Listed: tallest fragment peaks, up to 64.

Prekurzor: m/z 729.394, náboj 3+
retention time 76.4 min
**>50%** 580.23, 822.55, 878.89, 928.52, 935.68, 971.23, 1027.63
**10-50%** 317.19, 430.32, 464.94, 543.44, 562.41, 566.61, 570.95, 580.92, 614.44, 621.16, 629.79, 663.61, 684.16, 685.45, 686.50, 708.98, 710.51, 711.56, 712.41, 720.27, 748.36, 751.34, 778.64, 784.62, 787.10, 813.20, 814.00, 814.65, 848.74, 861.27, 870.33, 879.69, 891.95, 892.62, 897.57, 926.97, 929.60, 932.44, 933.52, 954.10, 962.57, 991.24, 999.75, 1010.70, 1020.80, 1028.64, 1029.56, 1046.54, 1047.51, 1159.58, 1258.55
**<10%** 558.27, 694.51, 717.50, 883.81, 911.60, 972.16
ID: STSGASGAELANIVNEAALLAVK [very strong]
Intensity explained: 70%; Cleavages seen: 18 of 22; Neutral mass: 2185.160 Da; Order taken from the database: S1-T2, S3-A5, G7-A8
Ions assigned:
317.19 → y3
430.32 → y4
543.44 → y5
614.44 → y6
685.45 → y7
814.65 → y8
928.52 → y9
464.94 → y9++
1027.63 → y10
570.95 → y11++
663.61 → y13++
784.62 → y15++
848.74 → y17++
891.95 → y18++
999.75 → y21++
748.36 → b9
932.44 → b11
1046.54 → b12
1159.58 → b13
580.23 → b13++
1258.55 → b14
629.79 → b14++
751.34 → b16++
787.10 → b17++
822.55 → b18++
878.89 → b19++
935.68 → b20++
971.23 → b21++
1020.80 → b22++
720.27 → y14++ or a9
686.50 → y7 M+1
929.60 → y9 M+1
933.52 → b11 M+1
1028.64 → y10 M+1
1047.51 → b12 M+1

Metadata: The analysed material came from Clostridioides difficile 050-P50-2011. Sample details: material: cells (cytoplasmic proteome); genotype: wild type; treatment: low iron; dose: 0.2 µM iron; time: exponential growth phase; medium: Clostridium difficile minimal medium (CDMM). Peptides were produced with trypsin as the protease. Fragmentation was carried out by CID, with LTQ Orbitrap Elite as the instrument. Fragment m/z values are accurate only to about 0.5.